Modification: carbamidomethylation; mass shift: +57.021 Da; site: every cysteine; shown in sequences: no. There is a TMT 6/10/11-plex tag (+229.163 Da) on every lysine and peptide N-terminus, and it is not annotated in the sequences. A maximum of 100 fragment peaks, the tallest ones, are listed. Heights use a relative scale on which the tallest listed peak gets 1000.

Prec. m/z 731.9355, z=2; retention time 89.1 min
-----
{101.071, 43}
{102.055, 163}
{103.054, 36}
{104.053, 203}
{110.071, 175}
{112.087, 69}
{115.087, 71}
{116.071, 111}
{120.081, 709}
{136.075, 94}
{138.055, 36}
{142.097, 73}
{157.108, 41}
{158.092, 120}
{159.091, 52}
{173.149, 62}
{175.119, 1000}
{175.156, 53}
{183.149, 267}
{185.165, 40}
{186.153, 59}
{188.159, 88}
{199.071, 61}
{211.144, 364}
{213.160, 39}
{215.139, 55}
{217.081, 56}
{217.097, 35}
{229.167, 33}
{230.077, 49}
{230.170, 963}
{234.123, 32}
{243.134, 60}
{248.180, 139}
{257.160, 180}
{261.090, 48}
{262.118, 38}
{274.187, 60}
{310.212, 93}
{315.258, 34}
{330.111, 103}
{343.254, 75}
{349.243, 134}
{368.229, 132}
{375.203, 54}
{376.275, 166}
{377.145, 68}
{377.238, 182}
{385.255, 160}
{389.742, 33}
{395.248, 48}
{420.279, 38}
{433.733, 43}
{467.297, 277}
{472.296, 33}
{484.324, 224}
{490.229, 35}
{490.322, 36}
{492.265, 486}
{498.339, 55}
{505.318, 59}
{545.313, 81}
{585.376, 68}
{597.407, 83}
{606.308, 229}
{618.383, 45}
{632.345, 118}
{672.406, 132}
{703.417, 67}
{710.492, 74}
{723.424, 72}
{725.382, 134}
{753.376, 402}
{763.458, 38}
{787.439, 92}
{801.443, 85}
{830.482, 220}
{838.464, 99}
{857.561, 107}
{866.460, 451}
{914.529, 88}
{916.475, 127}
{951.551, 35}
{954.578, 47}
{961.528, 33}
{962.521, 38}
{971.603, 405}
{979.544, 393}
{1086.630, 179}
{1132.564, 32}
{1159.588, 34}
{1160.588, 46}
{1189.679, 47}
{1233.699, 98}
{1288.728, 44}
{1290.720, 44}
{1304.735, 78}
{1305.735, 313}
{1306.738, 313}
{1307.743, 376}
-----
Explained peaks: y1 (175.12), y2 (274.19), y4 (484.32), y5 (597.41), y6 (710.49), y7 (857.56), y8 (971.60), y9 (1086.63), b1 (377.24), b2 (492.27), b3 (606.31), b4 (753.38), b5 (866.46), b6 (979.54), b8 (1189.68), y1-18 (157.11), y1-17 (158.09), y2-17 (257.16), y4-17 (467.30), y8-17 (954.58), b6-18 (961.53), b6-17 (962.52), a1 (349.24), a4 (725.38), a5 (838.46), a6 (951.55), p-17^2+ (723.42), internal-LP-28 (183.15), internal-LV-28 (185.17), internal-LP (211.14), internal-LV (213.16), internal-N(deam)N (230.08), internal-NF-28 (234.12), internal-NF (262.12), internal-PLV (310.21), internal-NFL (375.20), internal-N(deam)NF (377.15), internal-N(deam)NFL (490.23), imm R-17 (112.09), imm F (120.08), tag ion (230.17)
Match: FN(deam)NFLLPLVR
Estimated probability: 0.99
Other contenders: n/a
Modifications: deamidation on N2; Precursor mass error: +1.2 ppm; Explained intensity: 61%; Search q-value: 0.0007; Measured neutral mass: 1461.856 Da; Order not shown by the fragments: P7-L8

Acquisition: Sampled organism(s): Oreochromis niloticus niloticus. Sample details: fraction: 10. Peptides were generated by digestion with trypsin. Acquisition: HCD on Q Exactive.